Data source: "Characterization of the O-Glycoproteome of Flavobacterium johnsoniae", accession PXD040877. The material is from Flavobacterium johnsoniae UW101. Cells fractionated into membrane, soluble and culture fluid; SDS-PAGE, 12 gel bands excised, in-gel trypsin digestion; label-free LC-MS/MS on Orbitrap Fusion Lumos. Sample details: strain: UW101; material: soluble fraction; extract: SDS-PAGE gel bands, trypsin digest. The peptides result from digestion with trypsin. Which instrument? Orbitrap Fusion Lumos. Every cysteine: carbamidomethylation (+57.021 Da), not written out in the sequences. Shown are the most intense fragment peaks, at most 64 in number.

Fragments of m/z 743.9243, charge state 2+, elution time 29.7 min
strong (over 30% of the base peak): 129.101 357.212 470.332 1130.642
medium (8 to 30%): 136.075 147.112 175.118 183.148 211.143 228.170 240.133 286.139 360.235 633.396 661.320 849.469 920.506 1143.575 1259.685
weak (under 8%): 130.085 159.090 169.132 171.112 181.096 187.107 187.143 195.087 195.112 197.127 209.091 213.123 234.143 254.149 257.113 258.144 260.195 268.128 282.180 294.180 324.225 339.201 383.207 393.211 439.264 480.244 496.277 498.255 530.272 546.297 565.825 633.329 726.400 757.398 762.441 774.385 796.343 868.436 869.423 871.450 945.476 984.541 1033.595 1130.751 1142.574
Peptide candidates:
- VKEPIASEYPLIK, high
Mods: none
Elemental formula: C70H115N15O20
Calculated monoisotopic mass: 1485.8443 Da
Precursor mass error: -6.9 ppm
Explained intensity: 65%
Bond coverage: 10 of 12
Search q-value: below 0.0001
Protein match: Alanine dehydrogenase (Fjoh_0022, A5FP13)
Protein positions: 74-86
Peak annotations: y1 +K at 147.112 | y2 +I at 260.195 | y4 +PL at 470.332 | y5 +Y at 633.396 | y6 +E at 762.441 | y7 +S at 849.469 | y8 +A at 920.506 | y9 +I at 1033.595 | y10 +P at 1130.642 | y10++ at 565.825 | y11 +E at 1259.685 | b2 +VK at 228.170 | b3 +E at 357.212 | y1-H2O at 129.101 | y1-NH3 at 130.085 | b2-NH3 at 211.143 | b3-H2O at 339.201 | int(KE-H2O) at 240.133 | int(KE) at 258.144 | int(PIA) at 282.180 | int(PLI) at 324.225 | int(PIASE) at 498.255 | int(PIASEY) at 661.320 | imm Y at 136.075